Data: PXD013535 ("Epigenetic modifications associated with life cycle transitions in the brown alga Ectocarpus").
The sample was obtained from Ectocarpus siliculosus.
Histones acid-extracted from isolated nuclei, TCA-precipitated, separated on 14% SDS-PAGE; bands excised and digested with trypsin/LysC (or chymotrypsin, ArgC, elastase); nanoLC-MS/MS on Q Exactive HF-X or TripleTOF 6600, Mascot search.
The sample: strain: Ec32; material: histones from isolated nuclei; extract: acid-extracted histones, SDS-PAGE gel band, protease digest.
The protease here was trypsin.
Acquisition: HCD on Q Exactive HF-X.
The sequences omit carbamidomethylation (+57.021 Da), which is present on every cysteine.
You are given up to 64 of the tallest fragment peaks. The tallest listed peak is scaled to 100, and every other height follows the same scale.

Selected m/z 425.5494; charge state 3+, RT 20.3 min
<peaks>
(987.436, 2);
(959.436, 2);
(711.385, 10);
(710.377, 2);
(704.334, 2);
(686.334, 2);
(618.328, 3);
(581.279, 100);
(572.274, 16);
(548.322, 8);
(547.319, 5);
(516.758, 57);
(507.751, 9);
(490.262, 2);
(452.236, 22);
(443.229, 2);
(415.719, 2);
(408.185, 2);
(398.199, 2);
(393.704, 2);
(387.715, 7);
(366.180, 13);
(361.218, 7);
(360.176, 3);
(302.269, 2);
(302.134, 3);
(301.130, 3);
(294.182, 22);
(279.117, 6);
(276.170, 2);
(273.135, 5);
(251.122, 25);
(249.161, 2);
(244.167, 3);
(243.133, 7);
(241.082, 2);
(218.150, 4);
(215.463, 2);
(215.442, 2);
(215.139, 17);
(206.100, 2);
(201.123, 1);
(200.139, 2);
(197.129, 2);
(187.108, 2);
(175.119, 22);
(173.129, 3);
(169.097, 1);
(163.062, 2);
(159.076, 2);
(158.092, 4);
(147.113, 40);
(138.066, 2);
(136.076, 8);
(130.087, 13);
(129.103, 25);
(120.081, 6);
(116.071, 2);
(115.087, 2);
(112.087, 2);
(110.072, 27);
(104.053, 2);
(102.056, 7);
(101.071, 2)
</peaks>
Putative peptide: IEEERQESVR
How sure: 99%
Alternatives: -
Formula: C51H87N17O21; Share of listed intensity explained: 50%; Bonds covered: 7 of 9; Measured neutral mass: 1273.626 Da
Peak labels: 581.279 y9++ | 516.758 y8++ | 175.119 y1 | 452.236 y7++ | 215.139 a2 | 572.274 y9-H2O++ | 507.751 y8-H2O++ | 102.056 immonium E | 361.218 y3 | 387.715 y6++ | 243.133 b2 | 158.092 y1-NH3 | 443.229 y7-H2O++ | 490.262 y4 | 101.071 immonium Q | 112.087 immonium R-NH3 | 187.108 internal SV | 169.097 internal SV-H2O